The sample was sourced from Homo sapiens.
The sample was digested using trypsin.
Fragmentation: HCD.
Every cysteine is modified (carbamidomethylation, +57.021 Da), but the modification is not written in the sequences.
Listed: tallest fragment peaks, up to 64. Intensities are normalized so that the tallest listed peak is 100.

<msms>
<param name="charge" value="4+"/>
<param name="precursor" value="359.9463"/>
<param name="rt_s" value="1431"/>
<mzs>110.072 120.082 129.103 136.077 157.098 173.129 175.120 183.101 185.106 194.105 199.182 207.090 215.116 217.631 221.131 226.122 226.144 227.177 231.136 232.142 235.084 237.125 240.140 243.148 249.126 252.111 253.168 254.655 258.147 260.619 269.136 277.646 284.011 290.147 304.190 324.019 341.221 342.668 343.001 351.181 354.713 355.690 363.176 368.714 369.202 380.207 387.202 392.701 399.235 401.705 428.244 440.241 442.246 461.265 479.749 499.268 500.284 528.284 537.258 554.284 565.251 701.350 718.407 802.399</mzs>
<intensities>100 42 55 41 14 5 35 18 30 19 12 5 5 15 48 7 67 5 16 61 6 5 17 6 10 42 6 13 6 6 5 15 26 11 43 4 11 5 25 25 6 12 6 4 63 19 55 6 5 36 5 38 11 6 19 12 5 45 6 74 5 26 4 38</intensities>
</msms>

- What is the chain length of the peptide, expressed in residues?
  A total of 13 residues.

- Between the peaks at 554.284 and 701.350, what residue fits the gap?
  Between the peaks lies a gap of 147.066, matching phenylalanine (F), for which the residue mass is 147.068.

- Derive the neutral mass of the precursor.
  From (m/z − 1.00728) × 4 we get 1435.756 Da.

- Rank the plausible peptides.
  HNKVGVTFNAHGR
Confidence in the match: 99%

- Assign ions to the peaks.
  110.072 [imm. H]; 554.284 [y5]; 369.202 [y3]; 232.142 [y2]; 129.103 [VG-28 internal]; 221.131 [TF-28 internal]; 120.082 [imm. F]; 252.111 [b2]; 440.241 [y4]; 802.399 [y7]; 401.705 [y7^2]; 175.120 [y1]; 185.106 [y3^2]; 701.350 [y6]; 351.181 [y6^2]; 479.749 [y9^2]; 380.207 [b3]; 240.140 [b4^2]; 231.136 [b4-18^2]; 277.646 [y5^2]; 157.098 [VG internal]; 355.690 [precursor-17^4]; 499.268 [b9^2]; 442.246 [b8^2]; 249.126 [TF internal]; 363.176 [b3-17]; 235.084 [b2-17]; 392.701 [y7-18^2]; 461.265 [b4-18]; 243.148 [NK internal]; 537.258 [y5-17]; 258.147 [GVT internal]; 342.668 [y6-17^2]; 215.116 [y2-17]; 368.714 [b7^2]; 718.407 [b7-18]

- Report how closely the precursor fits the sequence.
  +8.9 ppm, based on a calculated m/z of 359.9431.

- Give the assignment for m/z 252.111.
  m/z 252.111: b2, the first 2 residues (HN), charge 1+.

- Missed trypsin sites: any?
  Missed cleavages: 1; C-terminal to K3.